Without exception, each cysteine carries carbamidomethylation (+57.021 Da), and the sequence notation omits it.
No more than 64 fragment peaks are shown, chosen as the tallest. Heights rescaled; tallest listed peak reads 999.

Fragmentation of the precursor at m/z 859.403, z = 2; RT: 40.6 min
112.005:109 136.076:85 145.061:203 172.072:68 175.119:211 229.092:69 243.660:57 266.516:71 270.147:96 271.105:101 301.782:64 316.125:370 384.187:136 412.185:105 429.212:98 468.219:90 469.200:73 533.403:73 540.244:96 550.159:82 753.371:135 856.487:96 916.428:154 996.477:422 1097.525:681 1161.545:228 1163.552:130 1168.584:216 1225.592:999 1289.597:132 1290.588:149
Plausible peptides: {"SGGNLGATGSVAYM(ox)FNR": "90%"}
Modifications: oxidation on M14; Elemental formula: C72H112N22O25S; Calculated mass: 1716.7890 Da; Bond coverage: 6 of 16; Source protein: Probable transcriptional regulatory protein TPE_1811 (TPE_1811, S5ZVG9); Location: 120-136; Precursor neutral mass: 1716.791 Da; Residues the ladder does not order: S1-G2, G3-N4, G6-A7, T8-S10, V11-N16
Annotated peaks: 175.119 (y1) | 916.428 (y7) | 1161.545 (y10) | 1289.597 (y12) | 145.061 (b2) | 316.125 (b4) | 429.212 (b5) | 753.371 (y6-CH4SO) | 1225.592 (y12-CH4SO) | 412.185 (b5-NH3) | 468.219 (b6-H2O) | 469.200 (b6-NH3) | 540.244 (b7-NH3) | 229.092 (internal GGN) | 136.076 (immonium Y)

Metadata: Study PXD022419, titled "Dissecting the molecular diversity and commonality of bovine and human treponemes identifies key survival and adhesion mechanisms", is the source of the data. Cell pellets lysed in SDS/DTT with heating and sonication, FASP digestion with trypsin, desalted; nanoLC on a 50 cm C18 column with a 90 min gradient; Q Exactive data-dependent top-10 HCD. Sample details: organism: Treponema pedis; material: cell pellet. Protease: trypsin. Instrument: Q Exactive.